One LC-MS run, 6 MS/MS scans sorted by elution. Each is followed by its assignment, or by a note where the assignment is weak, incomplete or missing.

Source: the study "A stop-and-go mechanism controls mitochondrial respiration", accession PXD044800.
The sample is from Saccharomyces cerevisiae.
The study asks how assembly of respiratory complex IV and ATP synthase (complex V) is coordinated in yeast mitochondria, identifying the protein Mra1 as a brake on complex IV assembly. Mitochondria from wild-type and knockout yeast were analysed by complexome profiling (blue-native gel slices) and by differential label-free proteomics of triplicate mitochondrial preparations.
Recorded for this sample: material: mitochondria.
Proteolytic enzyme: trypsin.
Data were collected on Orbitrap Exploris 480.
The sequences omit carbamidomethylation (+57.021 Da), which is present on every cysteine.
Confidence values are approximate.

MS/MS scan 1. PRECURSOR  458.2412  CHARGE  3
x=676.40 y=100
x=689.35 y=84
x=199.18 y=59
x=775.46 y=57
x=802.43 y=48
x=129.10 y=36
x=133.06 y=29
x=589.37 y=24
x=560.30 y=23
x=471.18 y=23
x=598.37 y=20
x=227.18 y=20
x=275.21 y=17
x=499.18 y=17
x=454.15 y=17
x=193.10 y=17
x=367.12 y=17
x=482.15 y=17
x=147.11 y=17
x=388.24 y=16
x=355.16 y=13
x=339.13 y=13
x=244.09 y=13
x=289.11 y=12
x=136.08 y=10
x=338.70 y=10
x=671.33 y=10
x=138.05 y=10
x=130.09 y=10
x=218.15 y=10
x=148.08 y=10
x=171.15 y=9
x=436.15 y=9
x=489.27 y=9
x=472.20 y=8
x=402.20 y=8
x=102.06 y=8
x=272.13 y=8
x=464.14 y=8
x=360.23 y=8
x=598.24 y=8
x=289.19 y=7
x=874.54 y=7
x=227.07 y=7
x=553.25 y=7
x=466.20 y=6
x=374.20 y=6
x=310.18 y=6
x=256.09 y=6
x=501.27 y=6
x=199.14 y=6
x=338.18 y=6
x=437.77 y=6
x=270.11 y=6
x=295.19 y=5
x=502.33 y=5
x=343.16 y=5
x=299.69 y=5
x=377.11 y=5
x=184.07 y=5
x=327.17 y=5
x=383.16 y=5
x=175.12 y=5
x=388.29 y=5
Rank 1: DQD[Dehydrated]SAVVSSNIKK (prob. 60%) or DQDS[Dehydrated]AVVSSNIKK (prob. 30%)
The doubt is over which residue is modified.
Peak assignments for the first candidate:
x=676.40 y=100 [y6]
x=689.35 y=84 [?]
x=199.18 y=59 [?]
x=775.46 y=57 [y7]
x=802.43 y=48 [?]
x=129.10 y=36 [y1-H2O]
x=133.06 y=29 [?]
x=589.37 y=24 [y5]
x=560.30 y=23 [?]
x=471.18 y=23 [a5]
x=598.37 y=20 [?]
x=227.18 y=20 [?]
x=275.21 y=17 [y2]
x=499.18 y=17 [b5]
x=454.15 y=17 [?]
x=193.10 y=17 [?]
x=367.12 y=17 [?]
x=482.15 y=17 [b5-NH3]
x=147.11 y=17 [y1]
x=388.24 y=16 [y7 2+]
x=355.16 y=13 [int D[Dehydrated]SAV]
x=339.13 y=13 [?]
x=244.09 y=13 [b2]
x=289.11 y=12 [int SSN]
x=136.08 y=10 [?]
x=338.70 y=10 [y6 2+]
x=671.33 y=10 [?]
x=138.05 y=10 [?]
x=130.09 y=10 [y1-NH3]
x=218.15 y=10 [?]
x=148.08 y=10 [?]
x=171.15 y=9 [?]
x=436.15 y=9 [?]
x=489.27 y=9 [?]
x=472.20 y=8 [?]
x=402.20 y=8 [int SSNI]
x=102.06 y=8 [?]
x=272.13 y=8 [?]
x=464.14 y=8 [?]
x=360.23 y=8 [?]
x=598.24 y=8 [b6]
x=289.19 y=7 [?]
x=874.54 y=7 [y8]
x=227.07 y=7 [b2-NH3]
x=553.25 y=7 [?]
x=466.20 y=6 [?]
x=374.20 y=6 [?]
x=310.18 y=6 [?]
x=256.09 y=6 [int D[Dehydrated]SA]
x=501.27 y=6 [?]
x=199.14 y=6 [?]
x=338.18 y=6 [?]
x=437.77 y=6 [y8 2+]
x=270.11 y=6 [?]
x=295.19 y=5 [y5 2+]
x=502.33 y=5 [y4]
x=343.16 y=5 [?]
x=299.69 y=5 [?]
x=377.11 y=5 [?]
x=184.07 y=5 [?]
x=327.17 y=5 [?]
x=383.16 y=5 [?]
x=175.12 y=5 [?]
x=388.29 y=5 [y3]

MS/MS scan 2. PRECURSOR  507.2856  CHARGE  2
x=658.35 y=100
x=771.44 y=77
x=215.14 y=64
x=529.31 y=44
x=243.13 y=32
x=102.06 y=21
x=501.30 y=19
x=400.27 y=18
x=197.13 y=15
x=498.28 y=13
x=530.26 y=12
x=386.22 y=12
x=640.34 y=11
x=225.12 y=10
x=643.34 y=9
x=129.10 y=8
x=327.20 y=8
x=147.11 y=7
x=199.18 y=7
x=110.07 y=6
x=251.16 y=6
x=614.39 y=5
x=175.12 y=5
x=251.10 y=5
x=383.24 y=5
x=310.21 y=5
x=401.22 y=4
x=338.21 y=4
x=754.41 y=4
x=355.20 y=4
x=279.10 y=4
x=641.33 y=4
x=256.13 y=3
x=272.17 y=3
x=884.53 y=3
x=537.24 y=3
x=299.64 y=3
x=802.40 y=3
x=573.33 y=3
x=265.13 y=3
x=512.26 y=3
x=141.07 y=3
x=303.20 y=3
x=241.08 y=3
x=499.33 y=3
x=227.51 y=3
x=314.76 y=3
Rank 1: none found

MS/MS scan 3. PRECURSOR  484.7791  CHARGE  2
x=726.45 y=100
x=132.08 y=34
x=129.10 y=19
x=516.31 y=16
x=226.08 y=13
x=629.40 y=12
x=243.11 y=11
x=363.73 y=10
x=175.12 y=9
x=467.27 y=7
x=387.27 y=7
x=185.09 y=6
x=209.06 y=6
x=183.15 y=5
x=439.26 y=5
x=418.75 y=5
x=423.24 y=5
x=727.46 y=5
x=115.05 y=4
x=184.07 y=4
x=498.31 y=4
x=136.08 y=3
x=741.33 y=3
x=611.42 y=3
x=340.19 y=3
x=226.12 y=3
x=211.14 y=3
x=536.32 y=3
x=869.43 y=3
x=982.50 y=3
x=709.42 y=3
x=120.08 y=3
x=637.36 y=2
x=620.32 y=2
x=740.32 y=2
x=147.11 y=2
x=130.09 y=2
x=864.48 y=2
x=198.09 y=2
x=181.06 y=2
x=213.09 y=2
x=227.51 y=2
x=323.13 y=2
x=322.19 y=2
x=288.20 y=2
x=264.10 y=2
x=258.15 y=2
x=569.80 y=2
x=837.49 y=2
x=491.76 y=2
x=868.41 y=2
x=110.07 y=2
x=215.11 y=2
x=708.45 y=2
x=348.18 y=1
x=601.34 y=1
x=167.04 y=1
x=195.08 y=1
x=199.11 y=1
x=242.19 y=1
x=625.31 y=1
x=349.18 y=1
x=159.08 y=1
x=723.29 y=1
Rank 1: NQPIEVIR (prob. 99%)
Peak assignments:
x=726.45 y=100 [y6]
x=132.08 y=34 [?]
x=129.10 y=19 [?]
x=516.31 y=16 [y4]
x=226.08 y=13 [b2-NH3]
x=629.40 y=12 [y5]
x=243.11 y=11 [b2]
x=363.73 y=10 [y6 2+]
x=175.12 y=9 [y1]
x=467.27 y=7 [?]
x=387.27 y=7 [y3]
x=185.09 y=6 [?]
x=209.06 y=6 [?]
x=183.15 y=5 [int PI-CO]
x=439.26 y=5 [int PIEV]
x=418.75 y=5 [y7-H2O 2+]
x=423.24 y=5 [?]
x=727.46 y=5 [?]
x=115.05 y=4 [?]
x=184.07 y=4 [?]
x=498.31 y=4 [y4-H2O]
x=136.08 y=3 [?]
x=741.33 y=3 [?]
x=611.42 y=3 [?]
x=340.19 y=3 [int PIE]
x=226.12 y=3 [int QP]
x=211.14 y=3 [int PI]
x=536.32 y=3 [?]
x=869.43 y=3 [?]
x=982.50 y=3 [?]
x=709.42 y=3 [y6-NH3]
x=120.08 y=3 [?]
x=637.36 y=2 [?]
x=620.32 y=2 [?]
x=740.32 y=2 [?]
x=147.11 y=2 [?]
x=130.09 y=2 [?]
x=864.48 y=2 [?]
x=198.09 y=2 [?]
x=181.06 y=2 [?]
x=213.09 y=2 [?]
x=227.51 y=2 [?]
x=323.13 y=2 [b3-NH3]
x=322.19 y=2 [?]
x=288.20 y=2 [y2]
x=264.10 y=2 [?]
x=258.15 y=2 [?]
x=569.80 y=2 [?]
x=837.49 y=2 [y7-NH3]
x=491.76 y=2 [?]
x=868.41 y=2 [?]
x=110.07 y=2 [?]
x=215.11 y=2 [a2]
x=708.45 y=2 [y6-H2O]
x=348.18 y=1 [?]
x=601.34 y=1 [?]
x=167.04 y=1 [?]
x=195.08 y=1 [?]
x=199.11 y=1 [?]
x=242.19 y=1 [?]
x=625.31 y=1 [?]
x=349.18 y=1 [?]
x=159.08 y=1 [?]
x=723.29 y=1 [?]

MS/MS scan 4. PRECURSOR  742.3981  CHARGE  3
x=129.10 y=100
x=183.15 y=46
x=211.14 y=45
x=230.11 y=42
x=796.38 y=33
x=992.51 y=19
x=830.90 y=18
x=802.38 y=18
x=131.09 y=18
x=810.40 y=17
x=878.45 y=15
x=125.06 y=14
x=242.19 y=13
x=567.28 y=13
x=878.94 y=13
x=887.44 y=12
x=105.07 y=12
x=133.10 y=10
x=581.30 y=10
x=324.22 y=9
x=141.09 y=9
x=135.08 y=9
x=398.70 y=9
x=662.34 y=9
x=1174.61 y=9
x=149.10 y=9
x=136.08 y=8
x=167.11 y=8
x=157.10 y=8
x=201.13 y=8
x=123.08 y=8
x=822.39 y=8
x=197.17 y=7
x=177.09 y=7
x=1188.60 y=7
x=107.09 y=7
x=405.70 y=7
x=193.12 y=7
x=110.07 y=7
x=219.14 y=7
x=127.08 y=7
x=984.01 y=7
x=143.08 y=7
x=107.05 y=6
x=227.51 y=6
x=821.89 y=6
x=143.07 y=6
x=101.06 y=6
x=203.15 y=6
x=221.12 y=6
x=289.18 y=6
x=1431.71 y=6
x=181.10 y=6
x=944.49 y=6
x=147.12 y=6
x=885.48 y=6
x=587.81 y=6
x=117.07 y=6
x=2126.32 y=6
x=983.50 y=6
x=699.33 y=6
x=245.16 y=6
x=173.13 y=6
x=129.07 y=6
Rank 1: KIPLLGPTLE[Methyl]DHTPPEDKPN (prob. 25%) or KIPLLGPTLED[Methyl]HTPPEDKPN (prob. 10%)
The doubt is over which residue is modified.
Peak assignments for the first candidate:
x=129.10 y=100 [?]
x=183.15 y=46 [?]
x=211.14 y=45 [?]
x=230.11 y=42 [y2]
x=796.38 y=33 [y7]
x=992.51 y=19 [y18 2+]
x=830.90 y=18 [y15 2+]
x=802.38 y=18 [y14 2+]
x=131.09 y=18 [?]
x=810.40 y=17 [?]
x=878.45 y=15 [?]
x=125.06 y=14 [?]
x=242.19 y=13 [b2]
x=567.28 y=13 [int PPEDK]
x=878.94 y=13 [?]
x=887.44 y=12 [y16 2+]
x=105.07 y=12 [?]
x=133.10 y=10 [?]
x=581.30 y=10 [?]
x=324.22 y=9 [?]
x=141.09 y=9 [?]
x=135.08 y=9 [?]
x=398.70 y=9 [y7 2+]
x=662.34 y=9 [?]
x=1174.61 y=9 [?]
x=149.10 y=9 [?]
x=136.08 y=8 [?]
x=167.11 y=8 [?]
x=157.10 y=8 [?]
x=201.13 y=8 [?]
x=123.08 y=8 [?]
x=822.39 y=8 [y15-NH3 2+]
x=197.17 y=7 [?]
x=177.09 y=7 [?]
x=1188.60 y=7 [?]
x=107.09 y=7 [?]
x=405.70 y=7 [?]
x=193.12 y=7 [?]
x=110.07 y=7 [Imm-H]
x=219.14 y=7 [?]
x=127.08 y=7 [?]
x=984.01 y=7 [?]
x=143.08 y=7 [?]
x=107.05 y=6 [?]
x=227.51 y=6 [?]
x=821.89 y=6 [y15-H2O 2+]
x=143.07 y=6 [?]
x=101.06 y=6 [?]
x=203.15 y=6 [?]
x=221.12 y=6 [?]
x=289.18 y=6 [?]
x=1431.71 y=6 [?]
x=181.10 y=6 [?]
x=944.49 y=6 [?]
x=147.12 y=6 [?]
x=885.48 y=6 [?]
x=587.81 y=6 [?]
x=117.07 y=6 [?]
x=2126.32 y=6 [?]
x=983.50 y=6 [y18-H2O 2+]
x=699.33 y=6 [y6]
x=245.16 y=6 [?]
x=173.13 y=6 [?]
x=129.07 y=6 [?]

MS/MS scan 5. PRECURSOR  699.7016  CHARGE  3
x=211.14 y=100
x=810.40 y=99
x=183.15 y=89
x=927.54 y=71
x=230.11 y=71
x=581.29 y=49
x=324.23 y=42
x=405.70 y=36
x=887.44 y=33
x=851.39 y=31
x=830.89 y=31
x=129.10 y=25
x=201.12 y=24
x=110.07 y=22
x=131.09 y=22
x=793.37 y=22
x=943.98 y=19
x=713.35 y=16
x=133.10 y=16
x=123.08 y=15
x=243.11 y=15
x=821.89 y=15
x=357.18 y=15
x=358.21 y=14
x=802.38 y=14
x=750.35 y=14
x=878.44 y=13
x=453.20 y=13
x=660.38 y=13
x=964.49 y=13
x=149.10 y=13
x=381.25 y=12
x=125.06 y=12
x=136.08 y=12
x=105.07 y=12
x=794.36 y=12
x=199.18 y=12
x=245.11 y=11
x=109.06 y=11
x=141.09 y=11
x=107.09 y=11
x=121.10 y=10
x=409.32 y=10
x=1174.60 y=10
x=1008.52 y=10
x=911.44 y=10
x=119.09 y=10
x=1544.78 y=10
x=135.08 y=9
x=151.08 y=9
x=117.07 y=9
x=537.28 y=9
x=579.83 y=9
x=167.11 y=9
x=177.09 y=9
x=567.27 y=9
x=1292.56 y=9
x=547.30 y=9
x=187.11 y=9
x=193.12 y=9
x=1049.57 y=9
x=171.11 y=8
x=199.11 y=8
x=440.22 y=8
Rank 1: no reliable match

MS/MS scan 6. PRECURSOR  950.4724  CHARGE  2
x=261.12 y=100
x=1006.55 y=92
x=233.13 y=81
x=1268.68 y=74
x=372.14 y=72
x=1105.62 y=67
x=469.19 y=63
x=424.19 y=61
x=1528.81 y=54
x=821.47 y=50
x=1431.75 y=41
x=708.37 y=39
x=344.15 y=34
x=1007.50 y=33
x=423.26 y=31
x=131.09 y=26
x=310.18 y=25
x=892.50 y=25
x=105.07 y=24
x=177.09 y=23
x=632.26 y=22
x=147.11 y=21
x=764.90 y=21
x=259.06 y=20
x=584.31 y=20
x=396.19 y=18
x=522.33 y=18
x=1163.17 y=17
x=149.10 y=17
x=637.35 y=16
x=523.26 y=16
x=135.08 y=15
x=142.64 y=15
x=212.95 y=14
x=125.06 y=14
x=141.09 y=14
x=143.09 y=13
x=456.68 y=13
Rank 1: [Formyl]-DDLPYYVNALADVLYK (prob. 90%)
Peak assignments:
x=261.12 y=100 [int PY]
x=1006.55 y=92 [y9]
x=233.13 y=81 [int PY-CO]
x=1268.68 y=74 [y11]
x=372.14 y=72 [b3]
x=1105.62 y=67 [y10]
x=469.19 y=63 [b4]
x=424.19 y=61 [int PYY]
x=1528.81 y=54 [y13]
x=821.47 y=50 [y7]
x=1431.75 y=41 [y12]
x=708.37 y=39 [?]
x=344.15 y=34 [a3]
x=1007.50 y=33 [?]
x=423.26 y=31 [y3]
x=131.09 y=26 [?]
x=310.18 y=25 [y2]
x=892.50 y=25 [y8]
x=105.07 y=24 [?]
x=177.09 y=23 [?]
x=632.26 y=22 [b5]
x=147.11 y=21 [y1]
x=764.90 y=21 [y13 2+]
x=259.06 y=20 [b2]
x=584.31 y=20 [?]
x=396.19 y=18 [?]
x=522.33 y=18 [y4]
x=1163.17 y=17 [?]
x=149.10 y=17 [?]
x=637.35 y=16 [y5]
x=523.26 y=16 [?]
x=135.08 y=15 [?]
x=142.64 y=15 [?]
x=212.95 y=14 [?]
x=125.06 y=14 [?]
x=141.09 y=14 [?]
x=143.09 y=13 [?]
x=456.68 y=13 [?]